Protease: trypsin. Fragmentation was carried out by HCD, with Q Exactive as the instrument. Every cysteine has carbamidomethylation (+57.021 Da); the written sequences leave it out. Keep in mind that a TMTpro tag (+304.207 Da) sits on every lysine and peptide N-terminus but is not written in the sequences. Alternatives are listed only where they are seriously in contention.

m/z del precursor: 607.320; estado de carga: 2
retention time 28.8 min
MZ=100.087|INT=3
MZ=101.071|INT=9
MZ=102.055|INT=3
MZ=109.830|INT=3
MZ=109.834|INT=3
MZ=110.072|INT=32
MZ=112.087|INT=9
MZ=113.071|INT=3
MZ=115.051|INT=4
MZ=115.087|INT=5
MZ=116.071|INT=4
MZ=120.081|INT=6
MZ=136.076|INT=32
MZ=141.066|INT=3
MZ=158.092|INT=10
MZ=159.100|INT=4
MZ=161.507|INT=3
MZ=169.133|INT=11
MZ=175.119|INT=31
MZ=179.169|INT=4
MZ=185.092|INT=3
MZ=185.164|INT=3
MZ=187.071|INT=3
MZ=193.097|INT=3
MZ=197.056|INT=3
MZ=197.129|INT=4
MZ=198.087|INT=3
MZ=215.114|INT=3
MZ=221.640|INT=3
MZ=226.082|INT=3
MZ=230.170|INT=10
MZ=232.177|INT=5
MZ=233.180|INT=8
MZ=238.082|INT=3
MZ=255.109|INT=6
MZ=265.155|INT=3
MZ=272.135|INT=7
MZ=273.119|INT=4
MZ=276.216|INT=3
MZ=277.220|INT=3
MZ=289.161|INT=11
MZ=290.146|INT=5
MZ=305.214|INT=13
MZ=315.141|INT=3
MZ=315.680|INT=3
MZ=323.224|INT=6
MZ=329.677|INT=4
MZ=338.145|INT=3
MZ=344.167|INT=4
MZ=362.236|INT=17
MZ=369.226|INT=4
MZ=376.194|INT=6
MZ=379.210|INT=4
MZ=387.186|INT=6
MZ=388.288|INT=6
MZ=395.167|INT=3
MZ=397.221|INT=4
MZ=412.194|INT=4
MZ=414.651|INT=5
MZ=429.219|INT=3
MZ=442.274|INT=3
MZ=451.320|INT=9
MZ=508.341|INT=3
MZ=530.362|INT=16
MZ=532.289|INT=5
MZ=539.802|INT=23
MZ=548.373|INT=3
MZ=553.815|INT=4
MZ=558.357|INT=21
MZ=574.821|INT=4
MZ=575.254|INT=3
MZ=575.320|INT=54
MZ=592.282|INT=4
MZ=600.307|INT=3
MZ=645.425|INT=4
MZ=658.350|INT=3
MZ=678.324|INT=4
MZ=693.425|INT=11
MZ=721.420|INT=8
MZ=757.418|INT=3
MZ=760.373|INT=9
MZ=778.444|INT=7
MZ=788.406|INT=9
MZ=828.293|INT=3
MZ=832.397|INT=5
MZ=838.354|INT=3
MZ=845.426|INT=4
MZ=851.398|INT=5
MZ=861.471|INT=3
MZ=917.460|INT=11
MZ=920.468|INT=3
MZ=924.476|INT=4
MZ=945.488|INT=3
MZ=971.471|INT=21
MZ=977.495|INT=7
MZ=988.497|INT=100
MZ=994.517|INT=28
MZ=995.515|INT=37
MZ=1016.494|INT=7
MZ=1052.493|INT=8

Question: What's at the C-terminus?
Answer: Residue: arginine (R).

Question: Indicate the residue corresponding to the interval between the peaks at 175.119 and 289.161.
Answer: Gap of 114.042 observed, consistent with residue mass 114.043 for asparagine (N).

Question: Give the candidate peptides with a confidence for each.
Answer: GPVYGM(+15.99)NR [99%]

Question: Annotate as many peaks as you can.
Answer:
ion	m/z
imm. R-NH3	112.087
imm. Y	136.076
y_1-NH3	158.092
y_1	175.119
y_2-NH3	272.135
y_2	289.161
tag ion	305.214
b_1	362.236
y_4-CH4SO	429.219
a_3	530.362
b_3	558.357
precursor-CH4SO^2+	575.320
y_5-CH4SO	592.282
a_4	693.425
b_4	721.420
b_5	778.444
y_7-CH4SO	788.406

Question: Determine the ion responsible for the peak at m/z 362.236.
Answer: Peak at m/z 362.236, assigned b_1: the first residue (G), charge 1+.

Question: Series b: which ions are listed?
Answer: b1, b3, b4 and b5.

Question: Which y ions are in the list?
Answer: y1 and y2.